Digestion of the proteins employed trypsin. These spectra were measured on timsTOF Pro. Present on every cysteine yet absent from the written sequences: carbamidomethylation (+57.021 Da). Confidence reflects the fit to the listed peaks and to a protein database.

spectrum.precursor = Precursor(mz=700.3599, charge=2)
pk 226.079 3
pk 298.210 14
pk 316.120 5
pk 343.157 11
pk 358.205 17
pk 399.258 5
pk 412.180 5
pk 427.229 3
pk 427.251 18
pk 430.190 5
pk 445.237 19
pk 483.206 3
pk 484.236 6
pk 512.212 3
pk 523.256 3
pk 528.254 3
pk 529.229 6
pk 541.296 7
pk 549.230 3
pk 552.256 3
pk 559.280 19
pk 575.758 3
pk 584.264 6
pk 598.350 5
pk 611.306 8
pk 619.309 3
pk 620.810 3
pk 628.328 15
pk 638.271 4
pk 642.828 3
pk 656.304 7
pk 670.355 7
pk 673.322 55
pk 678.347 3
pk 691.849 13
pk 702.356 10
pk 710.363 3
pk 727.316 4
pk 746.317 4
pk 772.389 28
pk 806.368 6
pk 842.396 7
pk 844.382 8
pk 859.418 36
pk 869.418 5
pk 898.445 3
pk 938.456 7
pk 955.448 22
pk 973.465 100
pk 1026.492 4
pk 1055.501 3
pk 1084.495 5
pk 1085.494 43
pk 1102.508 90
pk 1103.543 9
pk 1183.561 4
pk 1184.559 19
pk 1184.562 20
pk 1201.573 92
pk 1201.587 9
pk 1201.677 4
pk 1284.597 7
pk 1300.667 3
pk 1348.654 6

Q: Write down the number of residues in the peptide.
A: Length: 13 residues.

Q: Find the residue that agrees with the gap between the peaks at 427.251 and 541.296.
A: The separation is 114.045, consistent with asparagine (N) at residue mass 114.043.

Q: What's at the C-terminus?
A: Lysine, i.e. K.

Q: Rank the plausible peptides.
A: VVVENSVNNSPNK [confident, 99%]

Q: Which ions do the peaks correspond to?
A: 358.205 [y3], 445.237 [y4], 559.280 [y5], 673.322 [y6], 772.389 [y7], 859.418 [y8], 973.465 [y9], 1102.508 [y10], 1201.587 [y11], 298.210 [b3], 427.251 [b4], 541.296 [b5], 628.328 [b6], 427.229 [y4-H2O], 656.304 [y6-NH3], 842.396 [y8-NH3], 955.448 [y9-H2O], 1084.495 [y10-H2O], 1085.494 [y10-NH3], 1183.561 [y11-H2O], 1184.559 [y11-NH3], 611.306 [b6-NH3], 710.363 [b7-NH3], 938.456 [b9-NH3], 399.258 [a4], 691.849 [p-NH3++], 343.157 [int(VEN)], 430.190 [int(VENS)]

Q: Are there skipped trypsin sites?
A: It has none.

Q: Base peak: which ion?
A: m/z 973.465 is identified as y9, representing the last 9 residues (NSVNNSPNK), charge 1+.

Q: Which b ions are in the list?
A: b3, b4, b5 and b6.

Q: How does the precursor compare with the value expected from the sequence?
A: Using the theoretical m/z of 700.3624, one obtains an error of -3.6 ppm.